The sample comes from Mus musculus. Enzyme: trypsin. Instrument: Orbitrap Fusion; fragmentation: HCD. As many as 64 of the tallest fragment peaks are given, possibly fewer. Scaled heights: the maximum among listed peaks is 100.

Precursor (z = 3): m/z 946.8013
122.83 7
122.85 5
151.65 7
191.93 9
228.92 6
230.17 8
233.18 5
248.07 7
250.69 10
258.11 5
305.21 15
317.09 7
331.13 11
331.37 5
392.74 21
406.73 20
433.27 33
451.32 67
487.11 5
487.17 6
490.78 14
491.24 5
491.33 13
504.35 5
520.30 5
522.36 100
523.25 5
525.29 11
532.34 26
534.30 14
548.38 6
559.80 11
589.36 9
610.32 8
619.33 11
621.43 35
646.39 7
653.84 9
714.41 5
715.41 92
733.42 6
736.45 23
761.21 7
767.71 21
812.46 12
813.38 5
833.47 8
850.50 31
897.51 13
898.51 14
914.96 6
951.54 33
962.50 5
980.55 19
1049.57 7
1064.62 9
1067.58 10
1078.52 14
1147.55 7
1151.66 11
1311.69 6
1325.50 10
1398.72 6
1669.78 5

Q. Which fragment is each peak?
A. 451.32: y1 +K(tmtpro), 522.36: y2 +A, 621.43: y3 +V, 736.45: y4 +D, 850.50: y5 +N, 951.54: y6 +T, 1064.62: y7 +L, 1151.66: y8 +S, 1311.69: y9 +C(cam), 1398.72: y10 +S, 433.27: b1 +(tmtpro)-Q, 532.34: b2 +V, 589.36: b3 +G, 646.39: b4 +G, 813.38: b5 +S(ph), 1078.52: b8 +PPA, 833.47: y5-17, 715.41: b5-98, 812.46: b6-98, 980.55: b8-98, 1067.58: b9-98, 1147.55: b9-18, 504.35: a2, 248.07: int. SC(cam), 331.13: int. TND, 305.21: intact tag

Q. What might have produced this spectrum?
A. (tmtpro)-QVGGS(ph)PPASSTSSC(cam)SLTNDVAK(tmtpro), probability 0.99

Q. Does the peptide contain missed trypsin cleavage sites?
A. Zero missed sites.

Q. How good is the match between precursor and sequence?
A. That is an error of +2.0 ppm, since the calculated m/z is 946.7994.

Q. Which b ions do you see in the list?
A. b1, b2, b3, b4, b5 and b8.